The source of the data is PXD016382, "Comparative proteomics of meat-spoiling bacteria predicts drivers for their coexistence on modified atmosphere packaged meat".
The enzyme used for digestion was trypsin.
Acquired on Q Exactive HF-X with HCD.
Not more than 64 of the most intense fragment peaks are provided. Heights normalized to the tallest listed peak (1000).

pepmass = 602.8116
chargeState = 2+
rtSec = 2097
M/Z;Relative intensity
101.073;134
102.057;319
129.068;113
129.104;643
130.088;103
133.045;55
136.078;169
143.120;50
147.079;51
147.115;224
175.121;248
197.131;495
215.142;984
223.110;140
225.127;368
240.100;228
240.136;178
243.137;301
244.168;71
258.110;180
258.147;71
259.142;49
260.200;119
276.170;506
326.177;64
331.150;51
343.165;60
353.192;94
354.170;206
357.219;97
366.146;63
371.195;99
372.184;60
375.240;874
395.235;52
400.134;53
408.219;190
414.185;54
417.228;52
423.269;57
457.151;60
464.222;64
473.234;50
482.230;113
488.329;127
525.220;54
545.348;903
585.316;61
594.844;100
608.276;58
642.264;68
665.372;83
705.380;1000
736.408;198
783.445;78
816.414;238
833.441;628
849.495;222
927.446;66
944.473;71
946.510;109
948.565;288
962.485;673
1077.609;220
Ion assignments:
175.121: y1
276.170: y2
375.240: y3
488.329: y4
545.348: y5
705.380: y6
353.192: y6++
833.441: y7
417.228: y7++
962.485: y8
243.137: b2
372.184: b3
259.142: y2-NH3
816.414: y7-NH3
408.219: y7-H2O++
944.473: y8-H2O
473.234: y8-NH3++
225.127: b2-H2O
354.170: b3-H2O
482.230: b4-H2O
642.264: b5-H2O
102.057: a1
215.142: a2
240.100: internal EQ-H2O
258.110: internal EQ
331.150: internal C[+57.0215]GI
371.195: internal LEQ
101.073: Imm-Q
133.045: Imm-C(cam)
Interpretation: ELEQC[+57.0215]GIVTR (99%)
Monoisotopic mass: 1203.5918 Da | Mass error: +14.0 ppm | Matched intensity: 66% | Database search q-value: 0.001 | From protein: Helix-turn-helix domain-containing protein (RAK27_06970, A0AAW9K4V6) | Residues: 64-73 | Observed mass: 1203.609 Da | Residues the ladder does not order: E1-L2